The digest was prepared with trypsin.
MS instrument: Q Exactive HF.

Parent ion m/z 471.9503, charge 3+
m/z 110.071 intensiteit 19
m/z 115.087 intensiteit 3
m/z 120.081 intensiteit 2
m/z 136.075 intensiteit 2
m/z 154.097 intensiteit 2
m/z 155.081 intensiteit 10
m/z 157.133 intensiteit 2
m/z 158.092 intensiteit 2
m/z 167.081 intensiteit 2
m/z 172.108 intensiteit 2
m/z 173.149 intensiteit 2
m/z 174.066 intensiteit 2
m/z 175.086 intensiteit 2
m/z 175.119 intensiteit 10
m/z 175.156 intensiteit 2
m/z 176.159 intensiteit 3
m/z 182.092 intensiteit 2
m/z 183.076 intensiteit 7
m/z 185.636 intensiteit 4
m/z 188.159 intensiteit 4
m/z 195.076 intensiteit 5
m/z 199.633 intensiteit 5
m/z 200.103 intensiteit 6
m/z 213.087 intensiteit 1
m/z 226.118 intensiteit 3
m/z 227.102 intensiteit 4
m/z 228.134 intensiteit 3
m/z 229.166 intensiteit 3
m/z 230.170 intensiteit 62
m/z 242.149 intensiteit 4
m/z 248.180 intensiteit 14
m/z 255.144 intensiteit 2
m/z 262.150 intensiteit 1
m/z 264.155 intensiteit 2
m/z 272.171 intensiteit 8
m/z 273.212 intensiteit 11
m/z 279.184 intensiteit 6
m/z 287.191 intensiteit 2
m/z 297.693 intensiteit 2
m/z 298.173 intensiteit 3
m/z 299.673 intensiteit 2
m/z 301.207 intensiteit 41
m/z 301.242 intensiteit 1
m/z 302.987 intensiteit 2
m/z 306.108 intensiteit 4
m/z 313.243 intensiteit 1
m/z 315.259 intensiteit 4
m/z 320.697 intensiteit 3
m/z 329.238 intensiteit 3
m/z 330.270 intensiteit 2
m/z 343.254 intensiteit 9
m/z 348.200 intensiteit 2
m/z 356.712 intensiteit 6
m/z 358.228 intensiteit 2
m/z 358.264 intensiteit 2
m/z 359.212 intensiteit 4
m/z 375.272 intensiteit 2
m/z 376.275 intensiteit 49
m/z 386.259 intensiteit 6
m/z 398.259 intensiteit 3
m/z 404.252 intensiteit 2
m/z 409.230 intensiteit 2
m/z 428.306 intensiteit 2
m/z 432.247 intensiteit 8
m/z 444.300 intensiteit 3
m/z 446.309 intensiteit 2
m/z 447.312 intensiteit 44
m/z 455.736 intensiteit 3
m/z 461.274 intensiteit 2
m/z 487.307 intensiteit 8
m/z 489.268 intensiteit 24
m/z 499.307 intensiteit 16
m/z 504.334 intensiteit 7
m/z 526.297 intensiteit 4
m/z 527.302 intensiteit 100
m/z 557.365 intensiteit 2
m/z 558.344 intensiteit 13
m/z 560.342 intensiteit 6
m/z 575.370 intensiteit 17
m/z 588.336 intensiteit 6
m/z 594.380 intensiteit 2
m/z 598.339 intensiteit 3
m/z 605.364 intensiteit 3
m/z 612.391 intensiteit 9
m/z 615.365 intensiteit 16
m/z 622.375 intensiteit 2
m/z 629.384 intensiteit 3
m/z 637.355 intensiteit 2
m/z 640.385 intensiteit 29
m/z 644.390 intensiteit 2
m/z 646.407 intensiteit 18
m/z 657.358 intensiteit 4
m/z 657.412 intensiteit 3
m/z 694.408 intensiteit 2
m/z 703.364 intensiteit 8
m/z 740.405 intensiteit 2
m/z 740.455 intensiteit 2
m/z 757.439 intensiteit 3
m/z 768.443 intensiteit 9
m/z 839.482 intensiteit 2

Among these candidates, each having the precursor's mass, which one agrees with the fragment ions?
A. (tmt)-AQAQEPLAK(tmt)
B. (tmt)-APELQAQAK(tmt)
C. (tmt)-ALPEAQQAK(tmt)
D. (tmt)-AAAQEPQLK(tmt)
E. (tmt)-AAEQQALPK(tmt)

Answer: B, (tmt)-APELQAQAK(tmt). Matched fragment ions of the b and y series: 3 for A, 10 for B, 6 for C, 2 for D and 2 for E.

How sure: 0.99
Peak labels: {"376.275": "y1 +K(tmt)", "447.312": "y2 +A", "575.370": "y3 +Q", "646.407": "y4 +A", "301.207": "b1 +(tmt)-A", "398.259": "b2 +P", "527.302": "b3 +E", "640.385": "b4 +L", "768.443": "b5 +Q", "839.482": "b6 +A", "358.264": "y1-H2O", "558.344": "y3-NH3", "629.384": "y4-NH3", "757.439": "y5-NH3", "622.375": "b4-H2O", "273.212": "a1", "499.307": "a3", "612.391": "a4", "172.108": "int QA-CO", "200.103": "int QA", "227.102": "int PE", "242.149": "int LQ", "230.170": "intact tag"}